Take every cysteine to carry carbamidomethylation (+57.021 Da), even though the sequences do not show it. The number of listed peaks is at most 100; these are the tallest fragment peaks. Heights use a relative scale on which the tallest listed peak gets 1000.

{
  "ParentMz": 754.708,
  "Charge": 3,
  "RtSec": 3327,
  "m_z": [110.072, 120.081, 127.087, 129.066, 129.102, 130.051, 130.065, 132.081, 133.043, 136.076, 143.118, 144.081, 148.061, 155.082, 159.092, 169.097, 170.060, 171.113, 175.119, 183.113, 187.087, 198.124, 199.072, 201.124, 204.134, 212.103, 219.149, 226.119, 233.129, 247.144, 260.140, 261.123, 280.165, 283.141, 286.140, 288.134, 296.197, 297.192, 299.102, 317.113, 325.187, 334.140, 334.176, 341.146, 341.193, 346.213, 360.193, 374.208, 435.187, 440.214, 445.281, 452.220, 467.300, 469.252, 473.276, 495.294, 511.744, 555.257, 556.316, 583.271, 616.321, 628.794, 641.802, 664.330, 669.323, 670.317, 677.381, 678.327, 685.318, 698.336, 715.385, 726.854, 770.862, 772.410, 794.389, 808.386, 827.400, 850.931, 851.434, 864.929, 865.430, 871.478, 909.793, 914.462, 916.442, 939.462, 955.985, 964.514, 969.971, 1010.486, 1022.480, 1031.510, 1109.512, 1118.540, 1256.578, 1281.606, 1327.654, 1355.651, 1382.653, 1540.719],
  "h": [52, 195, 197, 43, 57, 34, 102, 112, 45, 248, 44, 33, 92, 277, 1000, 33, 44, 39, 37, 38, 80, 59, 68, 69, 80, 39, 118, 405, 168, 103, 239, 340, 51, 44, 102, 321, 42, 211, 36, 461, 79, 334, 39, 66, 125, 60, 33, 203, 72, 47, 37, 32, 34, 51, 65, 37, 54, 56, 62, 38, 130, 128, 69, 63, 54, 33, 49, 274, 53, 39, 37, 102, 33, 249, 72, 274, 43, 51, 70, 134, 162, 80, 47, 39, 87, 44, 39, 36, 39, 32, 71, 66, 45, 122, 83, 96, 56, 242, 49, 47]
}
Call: VFSPGPHGHPDQVPYIVTWE
Confidence in the match: 99%
Modified residues: none | Elemental formula: C107H148N26O29 | Calculated monoisotopic mass: 2261.0906 Da | Share of listed intensity explained: 42% | Precursor neutral mass: 2261.102 Da | Termini: one end was not made by the enzyme
Peak annotations: 110.072 is immonium H | 120.081 is immonium F | 130.051 is y1-H2O | 136.076 is immonium Y | 148.061 is y1 | 159.092 is immonium W | 219.149 is a2 | 247.144 is b2 | 325.187 is internal QVP | 334.140 is y2 | 334.176 is b3 | 341.146 is internal PDQ | 360.193 is internal VPY | 374.208 is internal PYI | 435.187 is y3 | 440.214 is internal PDQV | 473.276 is internal VPYI | 583.271 is internal PGPHGH | 628.794 is b12^2+ | 669.323 is b13-H2O^2+ | 678.327 is b13^2+ | 726.854 is b14^2+ | 808.386 is b15^2+ | 864.929 is b16^2+ | 865.430 is b16^2+ 13C | 914.462 is b17^2+ | 916.442 is b9 | 955.985 is b18-H2O^2+ | 1256.578 is b12 | 1327.654 is a13 | 1355.651 is b13

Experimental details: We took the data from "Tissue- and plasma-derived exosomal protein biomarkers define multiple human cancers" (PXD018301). Species listed for the study: Homo sapiens and Mus musculus. Experimental condition: strain: AsPC-1 (pancreatic cancer cell line); material: exosomes from cell culture supernatant; extract: sequential ultracentrifugation, tryptic digest. Enzymatic digestion was performed using trypsin. Fragmentation by HCD.